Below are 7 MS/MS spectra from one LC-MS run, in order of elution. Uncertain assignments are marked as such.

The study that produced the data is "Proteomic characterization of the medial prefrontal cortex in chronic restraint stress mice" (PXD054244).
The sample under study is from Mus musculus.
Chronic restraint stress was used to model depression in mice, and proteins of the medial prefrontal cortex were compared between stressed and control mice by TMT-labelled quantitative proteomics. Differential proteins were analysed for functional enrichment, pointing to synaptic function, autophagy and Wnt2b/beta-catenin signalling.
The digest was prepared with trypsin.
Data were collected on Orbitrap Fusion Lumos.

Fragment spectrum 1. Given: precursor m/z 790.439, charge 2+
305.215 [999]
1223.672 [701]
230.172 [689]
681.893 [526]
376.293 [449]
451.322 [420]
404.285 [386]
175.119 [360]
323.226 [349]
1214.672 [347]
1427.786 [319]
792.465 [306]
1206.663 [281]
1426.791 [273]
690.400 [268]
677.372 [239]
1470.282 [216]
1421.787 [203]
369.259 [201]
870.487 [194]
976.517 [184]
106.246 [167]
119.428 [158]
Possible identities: no reliable match
Neutral mass: 1578.863 Da

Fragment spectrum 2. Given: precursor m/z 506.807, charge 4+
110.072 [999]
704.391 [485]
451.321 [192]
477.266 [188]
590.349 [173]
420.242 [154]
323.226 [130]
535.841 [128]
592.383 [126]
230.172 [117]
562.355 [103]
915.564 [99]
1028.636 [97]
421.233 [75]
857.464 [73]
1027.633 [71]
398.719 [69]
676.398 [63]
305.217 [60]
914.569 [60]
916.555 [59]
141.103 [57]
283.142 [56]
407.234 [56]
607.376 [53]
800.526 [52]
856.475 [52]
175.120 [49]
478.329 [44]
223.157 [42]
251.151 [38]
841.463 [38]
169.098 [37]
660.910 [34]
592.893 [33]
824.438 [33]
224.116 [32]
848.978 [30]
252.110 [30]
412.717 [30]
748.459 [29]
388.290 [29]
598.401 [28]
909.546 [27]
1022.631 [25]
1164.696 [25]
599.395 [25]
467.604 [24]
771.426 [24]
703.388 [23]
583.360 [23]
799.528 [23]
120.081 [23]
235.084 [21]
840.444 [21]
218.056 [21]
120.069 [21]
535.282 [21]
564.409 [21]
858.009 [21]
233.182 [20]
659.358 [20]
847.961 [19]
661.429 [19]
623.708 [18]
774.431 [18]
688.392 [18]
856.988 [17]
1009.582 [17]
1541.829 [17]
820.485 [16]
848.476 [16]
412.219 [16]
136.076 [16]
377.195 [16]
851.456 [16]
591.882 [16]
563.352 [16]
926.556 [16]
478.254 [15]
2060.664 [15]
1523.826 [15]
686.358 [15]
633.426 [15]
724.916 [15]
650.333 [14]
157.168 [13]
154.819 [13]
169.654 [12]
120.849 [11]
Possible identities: none found
Neutral mass: 2023.199 Da

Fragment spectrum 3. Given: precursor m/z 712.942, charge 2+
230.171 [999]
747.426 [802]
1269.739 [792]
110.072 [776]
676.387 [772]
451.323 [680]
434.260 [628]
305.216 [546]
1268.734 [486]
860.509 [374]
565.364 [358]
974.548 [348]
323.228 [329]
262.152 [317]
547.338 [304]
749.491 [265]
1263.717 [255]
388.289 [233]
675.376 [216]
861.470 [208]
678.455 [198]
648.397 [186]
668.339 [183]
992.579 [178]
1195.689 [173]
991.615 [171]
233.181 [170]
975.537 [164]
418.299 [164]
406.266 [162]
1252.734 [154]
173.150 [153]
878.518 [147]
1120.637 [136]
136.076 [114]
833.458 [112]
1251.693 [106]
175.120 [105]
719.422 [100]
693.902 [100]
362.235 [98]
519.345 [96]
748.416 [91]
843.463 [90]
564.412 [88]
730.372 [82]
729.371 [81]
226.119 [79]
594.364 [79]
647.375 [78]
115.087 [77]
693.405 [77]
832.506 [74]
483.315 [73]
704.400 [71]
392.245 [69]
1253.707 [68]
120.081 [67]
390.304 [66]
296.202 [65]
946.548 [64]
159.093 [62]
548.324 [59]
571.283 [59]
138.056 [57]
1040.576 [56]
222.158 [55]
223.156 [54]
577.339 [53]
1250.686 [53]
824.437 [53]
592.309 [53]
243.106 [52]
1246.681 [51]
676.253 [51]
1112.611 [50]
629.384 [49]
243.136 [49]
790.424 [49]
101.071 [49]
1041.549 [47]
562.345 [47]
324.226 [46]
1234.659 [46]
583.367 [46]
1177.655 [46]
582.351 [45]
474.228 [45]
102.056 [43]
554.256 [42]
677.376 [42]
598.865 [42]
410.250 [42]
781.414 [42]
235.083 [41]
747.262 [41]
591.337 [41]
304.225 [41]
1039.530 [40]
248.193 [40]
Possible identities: no reliable match
Neutral mass: 1423.869 Da

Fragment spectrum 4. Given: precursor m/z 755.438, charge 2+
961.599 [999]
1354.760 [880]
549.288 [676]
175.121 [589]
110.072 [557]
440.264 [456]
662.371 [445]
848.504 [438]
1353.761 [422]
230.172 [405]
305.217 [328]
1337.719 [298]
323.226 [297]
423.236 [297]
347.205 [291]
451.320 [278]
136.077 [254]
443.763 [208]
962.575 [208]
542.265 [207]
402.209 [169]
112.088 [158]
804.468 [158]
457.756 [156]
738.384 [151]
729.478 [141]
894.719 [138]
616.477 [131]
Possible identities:
1. [+304.2071]-EDLPPLTPPAR [80%]
Neutral mass: 1508.861 Da
Fragment ions: Imm-R-NH3 at 112.09, y1 at 175.12, whole tag at 305.22, y4-NH3 at 423.24, y4 at 440.26, b2 at 549.29, b3 at 662.37, y8 at 848.50, y9 at 961.60

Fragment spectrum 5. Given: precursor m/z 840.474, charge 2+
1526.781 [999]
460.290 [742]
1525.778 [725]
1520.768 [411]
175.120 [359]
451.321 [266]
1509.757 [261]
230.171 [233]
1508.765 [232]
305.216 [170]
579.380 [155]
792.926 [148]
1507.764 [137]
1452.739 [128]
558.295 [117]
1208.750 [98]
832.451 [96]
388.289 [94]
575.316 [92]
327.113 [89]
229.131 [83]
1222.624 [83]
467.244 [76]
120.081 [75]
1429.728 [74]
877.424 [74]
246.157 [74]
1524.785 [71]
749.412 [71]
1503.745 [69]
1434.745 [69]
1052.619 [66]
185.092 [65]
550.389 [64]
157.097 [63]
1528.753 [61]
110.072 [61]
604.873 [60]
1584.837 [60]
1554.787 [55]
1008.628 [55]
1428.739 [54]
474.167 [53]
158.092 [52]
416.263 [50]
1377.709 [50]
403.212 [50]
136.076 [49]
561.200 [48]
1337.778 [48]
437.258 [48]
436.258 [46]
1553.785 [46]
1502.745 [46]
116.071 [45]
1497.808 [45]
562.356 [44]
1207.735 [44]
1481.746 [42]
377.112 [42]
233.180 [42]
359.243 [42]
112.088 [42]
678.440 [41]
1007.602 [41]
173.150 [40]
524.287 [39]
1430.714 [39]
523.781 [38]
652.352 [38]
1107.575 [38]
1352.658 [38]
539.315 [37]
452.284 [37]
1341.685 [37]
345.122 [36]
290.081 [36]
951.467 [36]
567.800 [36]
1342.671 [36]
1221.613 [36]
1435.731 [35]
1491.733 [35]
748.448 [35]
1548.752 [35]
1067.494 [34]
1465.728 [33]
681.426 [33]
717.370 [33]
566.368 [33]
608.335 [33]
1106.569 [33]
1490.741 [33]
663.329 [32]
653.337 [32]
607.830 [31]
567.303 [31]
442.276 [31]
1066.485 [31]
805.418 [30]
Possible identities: no confident match
Neutral mass: 1678.933 Da

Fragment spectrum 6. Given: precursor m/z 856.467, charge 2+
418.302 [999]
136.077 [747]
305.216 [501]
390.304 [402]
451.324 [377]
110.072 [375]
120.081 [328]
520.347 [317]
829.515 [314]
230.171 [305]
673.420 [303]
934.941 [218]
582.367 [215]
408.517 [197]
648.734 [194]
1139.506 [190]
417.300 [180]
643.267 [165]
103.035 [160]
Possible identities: no peptide assigned
Neutral mass: 1710.919 Da

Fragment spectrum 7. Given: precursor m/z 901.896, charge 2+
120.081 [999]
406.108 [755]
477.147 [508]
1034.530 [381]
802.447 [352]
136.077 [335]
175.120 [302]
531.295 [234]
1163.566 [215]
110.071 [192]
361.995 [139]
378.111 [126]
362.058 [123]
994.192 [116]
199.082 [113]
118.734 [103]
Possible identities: unknown
Neutral mass: 1801.777 Da